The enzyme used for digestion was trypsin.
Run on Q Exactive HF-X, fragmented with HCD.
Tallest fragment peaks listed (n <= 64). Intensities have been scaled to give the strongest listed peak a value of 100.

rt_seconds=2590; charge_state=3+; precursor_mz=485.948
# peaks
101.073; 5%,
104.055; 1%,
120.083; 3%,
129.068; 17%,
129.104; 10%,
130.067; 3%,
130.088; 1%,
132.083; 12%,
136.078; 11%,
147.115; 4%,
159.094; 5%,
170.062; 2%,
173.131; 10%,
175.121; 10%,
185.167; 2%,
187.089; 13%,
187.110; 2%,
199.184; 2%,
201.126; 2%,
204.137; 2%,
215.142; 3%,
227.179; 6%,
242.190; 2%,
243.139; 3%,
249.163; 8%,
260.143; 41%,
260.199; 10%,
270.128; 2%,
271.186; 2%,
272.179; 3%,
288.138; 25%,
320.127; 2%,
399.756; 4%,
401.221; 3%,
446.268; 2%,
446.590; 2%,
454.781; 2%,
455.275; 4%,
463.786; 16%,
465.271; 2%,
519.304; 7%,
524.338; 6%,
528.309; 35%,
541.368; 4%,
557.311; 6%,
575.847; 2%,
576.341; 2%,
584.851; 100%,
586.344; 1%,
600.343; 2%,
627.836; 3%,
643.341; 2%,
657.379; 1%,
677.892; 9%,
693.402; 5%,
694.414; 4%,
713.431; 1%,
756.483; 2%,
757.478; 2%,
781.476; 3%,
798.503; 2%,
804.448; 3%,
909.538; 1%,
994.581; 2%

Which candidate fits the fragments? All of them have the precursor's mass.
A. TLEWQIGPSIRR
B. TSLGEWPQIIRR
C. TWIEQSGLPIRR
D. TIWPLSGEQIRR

C: TWIEQSGLPIRR.

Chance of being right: 99%
Fragment matches:
y_1: 175.121
y_4: 541.368
y_4^2: 271.186
y_7: 798.503
y_7^2: 399.756
y_8^2: 463.786
y_9^2: 528.309
y_10^2: 584.851
y_11^2: 677.892
b_2: 288.138
b_3: 401.221
y_4-NH3: 524.338
y_7-NH3: 781.476
y_8-NH3: 909.538
y_8-H2O^2: 454.781
y_8-NH3^2: 455.275
y_9-H2O^2: 519.304
y_10-H2O^2: 575.847
y_10-NH3^2: 576.341
b_2-H2O: 270.128
a_2: 260.143
int. IE-CO: 215.142
int. IE: 243.139
immonium Q: 101.073
immonium W: 159.094